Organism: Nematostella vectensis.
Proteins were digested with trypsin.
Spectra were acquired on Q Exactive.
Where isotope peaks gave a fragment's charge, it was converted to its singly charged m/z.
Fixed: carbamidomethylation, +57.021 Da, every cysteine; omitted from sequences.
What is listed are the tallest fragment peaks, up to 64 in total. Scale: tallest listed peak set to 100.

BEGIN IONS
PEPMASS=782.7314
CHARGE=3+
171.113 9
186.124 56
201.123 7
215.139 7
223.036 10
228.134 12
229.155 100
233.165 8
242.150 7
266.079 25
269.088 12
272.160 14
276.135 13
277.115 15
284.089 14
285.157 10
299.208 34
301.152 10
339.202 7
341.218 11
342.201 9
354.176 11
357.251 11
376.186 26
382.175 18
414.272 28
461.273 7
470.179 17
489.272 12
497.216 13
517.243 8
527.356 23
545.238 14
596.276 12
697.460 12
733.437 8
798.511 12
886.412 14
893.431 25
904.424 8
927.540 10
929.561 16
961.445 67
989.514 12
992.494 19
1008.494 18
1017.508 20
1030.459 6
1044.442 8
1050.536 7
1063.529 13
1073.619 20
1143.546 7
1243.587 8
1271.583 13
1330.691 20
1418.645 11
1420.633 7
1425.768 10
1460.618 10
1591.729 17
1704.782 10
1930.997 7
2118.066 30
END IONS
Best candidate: GGIGNYNPFHDVFETGIIGKPI picked at isotope +1 (confidence 80%); GGIGNYN(deam)PFHDVFETGIIGKPI (confidence 5%)
Protein match: Microbial-type PARG catalytic domain-containing protein (NEMVEDRAFT_v1g209524, A7SB20) | Position in protein: 305-326 | Taxon: Nematostella vectensis | Precursor neutral mass: 2345.172 Da (M+1 peak)
Identified fragments (first sequence):
* 228.134 = b3
* 229.155 = y2
* 272.160 = int TGI
* 285.157 = b4
* 299.208 = int IGK
* 341.218 = int GIIG
* 357.251 = y3
* 376.186 = int VFE
* 382.175 = b5-NH3
* 414.272 = y4
* 497.216 = int PFHD
* 527.356 = y5
* 545.238 = b6-NH3
* 697.460 = y7
* 798.511 = y8
* 1050.536 = y19-H2O 2+
* 1243.587 = a12
* 1271.583 = b12
* 1418.645 = b13
* 1425.768 = y13
* 2118.066 = y19